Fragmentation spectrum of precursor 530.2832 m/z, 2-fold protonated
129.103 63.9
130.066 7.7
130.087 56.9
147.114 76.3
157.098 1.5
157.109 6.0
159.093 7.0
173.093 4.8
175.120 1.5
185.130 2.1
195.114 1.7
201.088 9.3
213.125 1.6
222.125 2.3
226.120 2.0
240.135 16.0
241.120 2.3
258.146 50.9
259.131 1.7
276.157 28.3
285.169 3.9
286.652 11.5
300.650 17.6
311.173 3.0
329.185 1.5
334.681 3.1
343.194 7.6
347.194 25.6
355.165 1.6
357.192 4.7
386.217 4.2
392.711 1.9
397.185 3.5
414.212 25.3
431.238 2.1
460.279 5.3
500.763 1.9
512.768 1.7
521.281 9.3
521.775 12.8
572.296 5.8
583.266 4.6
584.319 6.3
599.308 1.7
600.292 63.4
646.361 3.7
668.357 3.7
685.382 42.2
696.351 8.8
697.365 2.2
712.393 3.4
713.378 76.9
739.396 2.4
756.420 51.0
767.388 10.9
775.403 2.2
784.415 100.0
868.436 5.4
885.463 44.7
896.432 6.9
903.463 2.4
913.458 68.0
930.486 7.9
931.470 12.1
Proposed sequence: RQEWLAEK
Assignment confidence: secure, 99%
Elemental formula: C47H74N14O14
Calculated monoisotopic mass: 1058.5509 Da
Share of listed intensity explained: 88%
Cleavages seen: 7 of 7
Taxon: Trichoplusia ni
Measured neutral mass: 1058.552 Da
Matched peaks: 129.10 y1-H2O, 130.09 y1-NH3, 147.11 y1, 159.09 imm. W, 173.09 internal AE-CO, 185.13 internal LA, 201.09 internal AE, 258.15 y2-H2O, 259.13 y2-NH3, 276.16 y2, 285.17 b2, 300.65 b4 2+, 329.19 y3-H2O, 347.19 y3, 357.19 b5 2+, 386.22 a3, 392.71 b6 2+, 397.19 b3-NH3, 414.21 b3, 460.28 y4, 521.28 precursor-H2O 2+, 521.78 precursor-NH3 2+, 572.30 a4, 583.27 b4-NH3, 600.29 b4, 646.36 y5, 685.38 a5, 696.35 b5-NH3, 713.38 b5, 756.42 a6, 767.39 b6-NH3, 775.40 y6, 784.42 b6, 885.46 a7, 896.43 b7-NH3, 903.46 y7, 913.46 b7

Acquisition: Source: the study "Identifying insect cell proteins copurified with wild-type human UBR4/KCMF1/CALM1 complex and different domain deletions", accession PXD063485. Sample: Trichoplusia ni. Sample details: strain: High Five cells; material: purified recombinant human UBR4/KCMF1/CALM1 complex with copurified insect proteins; extract: HisTrap affinity and size-exclusion purification. Proteins were proteolysed with trypsin. Acquired on Orbitrap Exploris 480 with HCD.